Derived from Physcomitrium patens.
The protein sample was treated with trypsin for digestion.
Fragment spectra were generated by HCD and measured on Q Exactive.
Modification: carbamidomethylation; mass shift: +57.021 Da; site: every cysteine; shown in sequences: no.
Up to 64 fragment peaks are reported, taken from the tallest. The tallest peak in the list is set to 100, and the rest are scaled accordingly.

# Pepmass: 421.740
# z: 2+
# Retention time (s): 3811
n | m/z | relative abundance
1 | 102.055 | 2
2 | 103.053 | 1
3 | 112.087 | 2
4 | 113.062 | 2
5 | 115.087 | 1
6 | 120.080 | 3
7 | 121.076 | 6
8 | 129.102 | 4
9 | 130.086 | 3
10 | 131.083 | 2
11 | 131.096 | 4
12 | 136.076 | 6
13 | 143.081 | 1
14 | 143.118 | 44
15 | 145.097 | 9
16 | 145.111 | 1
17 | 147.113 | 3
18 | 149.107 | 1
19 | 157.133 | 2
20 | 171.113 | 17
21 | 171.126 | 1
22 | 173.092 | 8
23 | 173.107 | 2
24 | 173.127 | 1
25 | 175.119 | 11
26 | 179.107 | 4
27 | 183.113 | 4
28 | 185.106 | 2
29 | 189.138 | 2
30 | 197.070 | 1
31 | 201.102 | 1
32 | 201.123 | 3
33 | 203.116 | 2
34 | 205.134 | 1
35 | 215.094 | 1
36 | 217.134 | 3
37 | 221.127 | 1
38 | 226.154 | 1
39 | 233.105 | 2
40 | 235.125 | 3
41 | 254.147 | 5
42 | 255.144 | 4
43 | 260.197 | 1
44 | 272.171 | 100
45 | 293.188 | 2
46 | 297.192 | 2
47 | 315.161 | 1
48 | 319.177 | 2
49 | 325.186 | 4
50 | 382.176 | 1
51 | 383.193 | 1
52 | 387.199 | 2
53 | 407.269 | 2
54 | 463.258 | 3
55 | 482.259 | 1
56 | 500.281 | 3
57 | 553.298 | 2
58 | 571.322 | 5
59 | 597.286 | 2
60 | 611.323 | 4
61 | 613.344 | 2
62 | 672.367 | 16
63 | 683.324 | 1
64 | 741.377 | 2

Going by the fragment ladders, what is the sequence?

The precursor ion at m/z 421.740 carries charge 2+, so its neutral mass is 841.465 Da.

The y-ion series, read from the C-terminus, with a start of 19.018 (water plus a proton):
y1 175.119: +156.101 = R
y2 272.171: +97.052 = P
y3 387.199: +115.028 = D
y4 500.281: +113.082 = L/I
y5 571.322: +71.041 = A
y6 672.367: +101.045 = T
How far from the last y ion to MH+? 170.11 = possibly A + V, or G + L/I

These singly charged ions give only part of the sequence: [170.11]TALDPR. Each L may be isoleucine.

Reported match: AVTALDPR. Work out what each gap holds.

170.11 = AV (calculated 170.106)
Whole peptide: calculated 841.466 Da, measured 841.465.

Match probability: 99%
Matched peaks:
  175.119 y1
  272.171 y2
  387.199 y3
  500.281 y4
  571.322 y5
  672.367 y6
  171.113 b2
  255.144 y2-NH3
  254.147 b3-H2O
  325.186 b4-H2O
  553.298 b6-H2O
  143.118 a2
  145.097 int. TA-CO
  173.092 int. TA
  173.127 int. VT-CO
  183.113 int. VT-H2O
  201.123 int. VT
  112.087 imm(R-NH3)